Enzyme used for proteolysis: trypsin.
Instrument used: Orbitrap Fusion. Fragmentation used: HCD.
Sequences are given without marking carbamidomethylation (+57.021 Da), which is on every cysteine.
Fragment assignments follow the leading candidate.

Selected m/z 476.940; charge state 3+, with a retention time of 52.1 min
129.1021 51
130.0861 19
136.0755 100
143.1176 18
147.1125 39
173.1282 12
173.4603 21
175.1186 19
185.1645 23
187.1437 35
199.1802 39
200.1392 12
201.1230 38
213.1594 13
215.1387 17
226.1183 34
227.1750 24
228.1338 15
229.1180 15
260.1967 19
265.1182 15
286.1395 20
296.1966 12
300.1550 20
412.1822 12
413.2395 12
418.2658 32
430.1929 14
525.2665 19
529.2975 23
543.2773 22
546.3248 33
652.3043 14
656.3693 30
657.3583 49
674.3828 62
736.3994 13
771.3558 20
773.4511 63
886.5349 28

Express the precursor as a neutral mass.
(m/z − 1.00728) × 3 = 1427.798 Da.

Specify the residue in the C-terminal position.
Lysine, K.

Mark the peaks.
147.1125 -> y1 +K | 260.1967 -> y2 +L | 418.2658 -> y4 +GT | 546.3248 -> y5 +Q | 674.3828 -> y6 +Q | 773.4511 -> y7 +V | 886.5349 -> y8 +L | 430.1929 -> b5 | 543.2773 -> b6 +I | 129.1021 -> y1-H2O | 130.0861 -> y1-NH3 | 201.1230 -> y4-NH3^2+ | 529.2975 -> y5-NH3 | 657.3583 -> y6-NH3 | 226.1183 -> b3-H2O | 412.1822 -> b5-H2O | 525.2665 -> b6-H2O | 185.1645 -> int(LV-CO) | 187.1437 -> int(TL-CO) | 199.1802 -> int(IL-CO) | 200.1392 -> int(VQ-CO) | 213.1594 -> int(LV) | 215.1387 -> int(TL) | 227.1750 -> int(IL) | 228.1338 -> int(VQ) | 229.1180 -> int(DI) | 286.1395 -> int(VAD) | 300.1550 -> int(ADI) | 413.2395 -> int(ADIL)

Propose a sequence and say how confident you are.
GSVADILVQQGTLK (99%)

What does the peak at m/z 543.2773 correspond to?
m/z 543.2773: b6, the first 6 residues (GSVADI), charge 1+.

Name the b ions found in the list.
b5 and b6.

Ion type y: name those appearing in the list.
y1, y2, y4, y5, y6, y7 and y8.

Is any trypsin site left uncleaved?
No site was missed.